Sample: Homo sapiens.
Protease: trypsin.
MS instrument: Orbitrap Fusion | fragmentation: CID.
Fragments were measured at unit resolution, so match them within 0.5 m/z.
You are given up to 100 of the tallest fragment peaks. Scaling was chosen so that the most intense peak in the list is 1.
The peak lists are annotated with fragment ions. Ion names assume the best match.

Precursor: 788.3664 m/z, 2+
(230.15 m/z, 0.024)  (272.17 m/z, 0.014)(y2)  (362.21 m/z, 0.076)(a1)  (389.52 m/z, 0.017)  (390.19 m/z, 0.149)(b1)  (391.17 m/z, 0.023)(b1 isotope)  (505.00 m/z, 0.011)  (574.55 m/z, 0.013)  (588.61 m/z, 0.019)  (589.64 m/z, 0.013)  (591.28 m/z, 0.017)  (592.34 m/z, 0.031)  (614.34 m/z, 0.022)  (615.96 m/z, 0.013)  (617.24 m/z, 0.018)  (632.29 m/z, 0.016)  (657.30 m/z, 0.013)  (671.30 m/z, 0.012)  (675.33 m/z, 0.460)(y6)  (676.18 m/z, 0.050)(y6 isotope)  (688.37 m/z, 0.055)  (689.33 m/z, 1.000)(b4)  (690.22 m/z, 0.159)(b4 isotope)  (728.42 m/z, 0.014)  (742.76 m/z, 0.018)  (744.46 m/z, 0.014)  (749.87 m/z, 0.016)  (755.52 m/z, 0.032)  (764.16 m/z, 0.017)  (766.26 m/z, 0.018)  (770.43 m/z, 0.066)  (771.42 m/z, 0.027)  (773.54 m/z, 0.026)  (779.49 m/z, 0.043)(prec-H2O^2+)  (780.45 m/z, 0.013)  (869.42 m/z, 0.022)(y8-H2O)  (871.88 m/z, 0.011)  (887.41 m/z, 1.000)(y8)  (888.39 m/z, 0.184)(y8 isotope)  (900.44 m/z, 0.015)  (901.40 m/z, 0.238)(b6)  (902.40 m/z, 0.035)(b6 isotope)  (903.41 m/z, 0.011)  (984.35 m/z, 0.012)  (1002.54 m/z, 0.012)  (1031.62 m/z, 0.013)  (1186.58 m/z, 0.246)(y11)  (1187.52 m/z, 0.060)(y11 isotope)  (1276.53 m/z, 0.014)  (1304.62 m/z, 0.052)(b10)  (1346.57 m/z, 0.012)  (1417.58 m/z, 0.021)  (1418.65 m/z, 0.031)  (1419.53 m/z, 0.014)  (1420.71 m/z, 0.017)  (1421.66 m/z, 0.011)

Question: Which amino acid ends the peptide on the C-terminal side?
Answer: Arginine (R).

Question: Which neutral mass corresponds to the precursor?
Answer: Applying (m/z − 1.00728) × 2 yields 1574.718 Da.

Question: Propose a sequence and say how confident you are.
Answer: [+229.1629]-C[+57.0215]PSDPDSTSQPR
Conf.: confident, 99%

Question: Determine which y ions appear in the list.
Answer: y2, y6, y8 and y11.

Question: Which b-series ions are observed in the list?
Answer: b1, b4, b6 and b10.

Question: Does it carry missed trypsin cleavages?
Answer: No.